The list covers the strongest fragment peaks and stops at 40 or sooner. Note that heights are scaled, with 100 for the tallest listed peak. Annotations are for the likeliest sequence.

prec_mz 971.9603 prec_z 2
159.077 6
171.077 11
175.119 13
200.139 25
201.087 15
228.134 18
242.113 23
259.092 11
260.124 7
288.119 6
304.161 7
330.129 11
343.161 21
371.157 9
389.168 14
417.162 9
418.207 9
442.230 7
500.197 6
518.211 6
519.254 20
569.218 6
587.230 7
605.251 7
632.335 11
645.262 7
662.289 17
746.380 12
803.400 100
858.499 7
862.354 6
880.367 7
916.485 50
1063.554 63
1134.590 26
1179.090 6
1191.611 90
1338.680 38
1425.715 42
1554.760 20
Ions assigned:
159.077,int(SA)
171.077,b2-H2O
175.119,y1
200.139,int(NL-CO)
201.087,int(AE)
228.134,int(NL)
242.113,b3-H2O
259.092,int(EE)
260.124,b3
288.119,int(SAE)
304.161,y2
330.129,int(AEE)
371.157,b4-H2O
389.168,b4
417.162,int(SAEE)
418.207,y3
500.197,b5-H2O
518.211,b5
519.254,y4
587.230,b6-H2O
632.335,y5
746.380,y6
803.400,y7
862.354,b9-H2O
880.367,b9
916.485,y8
1063.554,y9
1134.590,y10
1191.611,y11
1338.680,y12
1425.715,y13
1554.760,y14
Top candidate: TSAEESFGAFIGNLTNER, probability 99%
Modifications: none
Molecular formula: C83H127N23O31
Theoretical neutral mass: 1941.9068 Da
Precursor error: -0.4 ppm
Explained intensity: 90%
Backbone bonds with an ion: 15 of 17
Measured neutral mass: 1941.906 Da
Order not fixed by the main ion series: T1-A3

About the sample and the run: The origin of the sample is Giardia lamblia ATCC 50803. Recorded for this sample: material: trophozoite cells; medium: TYI-S-33; strain: WB-C6; genotype: parental, metronidazole sensitive. Digestion: trypsin. Fragmentation: HCD; instrument: Q Exactive Plus.